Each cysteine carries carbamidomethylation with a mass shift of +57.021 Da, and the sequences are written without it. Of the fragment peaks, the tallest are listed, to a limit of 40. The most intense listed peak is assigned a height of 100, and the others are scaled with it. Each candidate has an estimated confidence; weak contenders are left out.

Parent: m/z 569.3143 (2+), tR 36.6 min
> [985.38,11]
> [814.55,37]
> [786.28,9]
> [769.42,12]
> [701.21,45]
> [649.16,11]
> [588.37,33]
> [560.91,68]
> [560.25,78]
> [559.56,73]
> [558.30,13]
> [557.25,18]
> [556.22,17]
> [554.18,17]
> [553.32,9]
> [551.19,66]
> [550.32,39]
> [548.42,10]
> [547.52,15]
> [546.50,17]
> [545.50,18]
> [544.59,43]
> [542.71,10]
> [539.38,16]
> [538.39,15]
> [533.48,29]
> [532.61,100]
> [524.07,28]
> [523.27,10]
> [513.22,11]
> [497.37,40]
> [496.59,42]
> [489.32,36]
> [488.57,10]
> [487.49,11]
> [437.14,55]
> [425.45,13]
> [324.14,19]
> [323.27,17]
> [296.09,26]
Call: CYLLVHQAK[Label:13C(6)]
Confidence: 0.99
PTMs: a heavy SILAC label on K9 | Elemental formula: C45[13C]6H82N14O13S | Theoretical neutral mass: 1136.6108 Da | Share of listed intensity explained: 30% | Order taken from the database: C1-Y2, Q7-A8
Fragment annotation: p-18^2 = 560.25, b3 = 437.14, b4 = 550.32, y7 = 814.55, y4 = 489.32, y5 = 588.37, a2 = 296.09, b2 = 324.14, b8 = 985.38, b6 = 786.28

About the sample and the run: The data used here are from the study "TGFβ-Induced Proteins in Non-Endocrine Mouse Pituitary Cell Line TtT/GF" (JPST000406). Species: Mus musculus. The protein sample was treated with trypsin for digestion. Instrument of acquisition: LTQ Orbitrap. MS2 resolution: low (0.5 m/z tolerance).